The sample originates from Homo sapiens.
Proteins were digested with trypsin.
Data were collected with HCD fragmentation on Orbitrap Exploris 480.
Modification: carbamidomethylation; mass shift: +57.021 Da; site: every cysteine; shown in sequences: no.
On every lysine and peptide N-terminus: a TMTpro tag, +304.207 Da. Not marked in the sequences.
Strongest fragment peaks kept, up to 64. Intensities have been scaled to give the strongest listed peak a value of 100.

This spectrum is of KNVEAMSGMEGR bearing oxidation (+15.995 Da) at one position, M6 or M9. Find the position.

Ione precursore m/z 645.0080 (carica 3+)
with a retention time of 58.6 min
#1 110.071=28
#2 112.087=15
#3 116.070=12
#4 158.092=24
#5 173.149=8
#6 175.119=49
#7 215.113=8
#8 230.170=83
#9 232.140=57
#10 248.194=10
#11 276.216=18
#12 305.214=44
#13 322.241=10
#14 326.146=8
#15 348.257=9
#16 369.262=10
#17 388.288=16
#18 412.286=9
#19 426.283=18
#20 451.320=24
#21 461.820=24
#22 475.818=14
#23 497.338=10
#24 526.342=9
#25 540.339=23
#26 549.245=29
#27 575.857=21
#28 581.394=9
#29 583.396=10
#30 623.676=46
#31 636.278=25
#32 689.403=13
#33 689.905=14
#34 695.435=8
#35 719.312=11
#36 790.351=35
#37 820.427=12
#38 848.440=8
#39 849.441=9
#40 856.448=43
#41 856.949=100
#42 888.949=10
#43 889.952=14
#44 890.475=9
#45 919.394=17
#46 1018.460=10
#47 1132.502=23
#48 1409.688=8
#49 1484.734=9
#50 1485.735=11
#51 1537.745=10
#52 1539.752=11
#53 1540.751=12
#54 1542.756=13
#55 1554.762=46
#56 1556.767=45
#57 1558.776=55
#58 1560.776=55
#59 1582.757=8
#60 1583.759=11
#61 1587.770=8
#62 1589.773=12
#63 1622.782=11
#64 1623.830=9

Modification at M6 explains y5 at 549.245 and y6 at 636.278; modification at M9 does not. With the modification at M6, the peptide reads KNVEAM[Oxidation]SGMEGR.

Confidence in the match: 99%
Annotated peaks: R-NH3 immonium at 112.087, y1-NH3 at 158.092, y1 at 175.119, y2-NH3 at 215.113, y2 at 232.140, intact tag at 305.214, b1(2+) at 369.262, b2(2+) at 426.283, b3(2+) at 475.818, b4(2+) at 540.339, y5 at 549.245, b5(2+) at 575.857, prec-CH4SO(3+) at 623.676, y6 at 636.278, y7-CH4SO at 719.312, y8-CH4SO at 790.351, y9-CH4SO at 919.394, y10-CH4SO at 1018.460, y11-CH4SO at 1132.502